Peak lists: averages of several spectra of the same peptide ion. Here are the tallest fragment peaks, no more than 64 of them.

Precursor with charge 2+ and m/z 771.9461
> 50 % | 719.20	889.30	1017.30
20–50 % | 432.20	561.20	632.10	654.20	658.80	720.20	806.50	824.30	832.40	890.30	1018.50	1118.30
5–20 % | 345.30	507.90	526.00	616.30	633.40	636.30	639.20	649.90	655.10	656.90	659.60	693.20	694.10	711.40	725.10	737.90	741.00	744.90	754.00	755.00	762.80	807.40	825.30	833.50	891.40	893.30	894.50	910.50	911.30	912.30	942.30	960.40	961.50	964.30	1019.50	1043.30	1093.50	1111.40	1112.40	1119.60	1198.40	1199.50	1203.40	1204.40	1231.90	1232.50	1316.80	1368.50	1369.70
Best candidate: VLVLTGAGISAESGIR (99%)
Modifications: none
Molecular formula: C67H119N19O22
Source protein: NAD-dependent protein deacylase (cobB, P75960)
Protein positions: 43-58
Taxon: Escherichia coli
Peak annotations: 719.20 [y7]; 889.30 [y9]; 1017.30 [y11]; 632.10 [y6]; 890.30 [y9 M+1]; 824.30 [b9]; 720.20 [y7 M+1]; 432.20 [y4]; 561.20 [y5]; 654.20 [b7]; 832.40 [y8]; 1118.30 [y12]; 960.40 [y10]; 636.30 [b7-H2O]; 833.50 [y8 M+1]; 911.30 [b10]; 1368.50 [b15]; 693.20 [b8-H2O]; 656.90 [y14-H2O++]; 655.10 [b7 M+1]; 1111.40 [b12]; 825.30 [b9 M+1]; 711.40 [b8]; 893.30 [b10-H2O]; 1112.40 [b12 M+1]; 616.30 [y13++]; 912.30 [b10 M+1]; 942.30 [y10-H2O]; 964.30 [b11-H2O]; 526.00 [b5]; 1198.40 [b13]; 1369.70 [b15 M+1]; 762.80 [precursor-H2O++]; 961.50 [y10 M+1]; 1093.50 [b12-H2O]; 694.10 [b8-H2O M+1]

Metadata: The sample was sourced from Escherichia coli. Precursors were fragmented using CID. MS2 resolution: low (0.5 m/z tolerance).